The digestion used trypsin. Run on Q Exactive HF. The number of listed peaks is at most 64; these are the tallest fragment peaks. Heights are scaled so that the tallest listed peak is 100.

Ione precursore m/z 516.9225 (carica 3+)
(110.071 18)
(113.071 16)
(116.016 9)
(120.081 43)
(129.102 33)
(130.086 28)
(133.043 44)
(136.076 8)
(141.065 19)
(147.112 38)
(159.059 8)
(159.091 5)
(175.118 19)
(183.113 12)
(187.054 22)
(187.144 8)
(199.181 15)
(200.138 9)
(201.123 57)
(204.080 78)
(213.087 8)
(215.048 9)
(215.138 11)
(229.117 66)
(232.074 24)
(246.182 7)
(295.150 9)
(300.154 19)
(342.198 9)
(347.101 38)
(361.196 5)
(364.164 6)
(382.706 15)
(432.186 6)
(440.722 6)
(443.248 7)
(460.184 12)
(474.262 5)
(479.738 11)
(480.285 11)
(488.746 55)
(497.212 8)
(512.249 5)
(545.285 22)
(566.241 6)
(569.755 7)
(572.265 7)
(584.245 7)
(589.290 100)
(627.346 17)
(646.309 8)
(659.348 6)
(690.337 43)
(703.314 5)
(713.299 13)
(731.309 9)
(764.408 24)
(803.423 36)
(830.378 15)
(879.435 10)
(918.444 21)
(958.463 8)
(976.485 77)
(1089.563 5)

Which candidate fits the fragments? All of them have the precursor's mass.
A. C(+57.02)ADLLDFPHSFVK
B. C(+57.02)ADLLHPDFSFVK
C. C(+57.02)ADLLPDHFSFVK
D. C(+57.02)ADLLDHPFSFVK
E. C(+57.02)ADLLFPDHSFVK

C

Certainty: 0.99
Peak labels: 110.07 imm. H, 120.08 imm. F, 129.10 y1-H2O, 130.09 y1-NH3, 133.04 a1, 147.11 y1, 201.12 int DL-CO, 204.08 a2, 213.09 int PD, 229.12 int DL, 232.07 b2, 246.18 y2, 300.15 int ADL, 347.10 b3, 382.71 y6 2+, 460.18 b4, 479.74 y8-H2O 2+, 480.29 y4, 488.75 y8 2+, 497.21 int PDHF, 545.29 y9 2+, 569.76 b10-H2O 2+, 584.25 int PDHFS, 627.35 y5, 659.35 y11 2+, 731.31 int PDHFSF, 764.41 y6, 879.44 y7, 958.46 y8-H2O, 976.49 y8, 1089.56 y9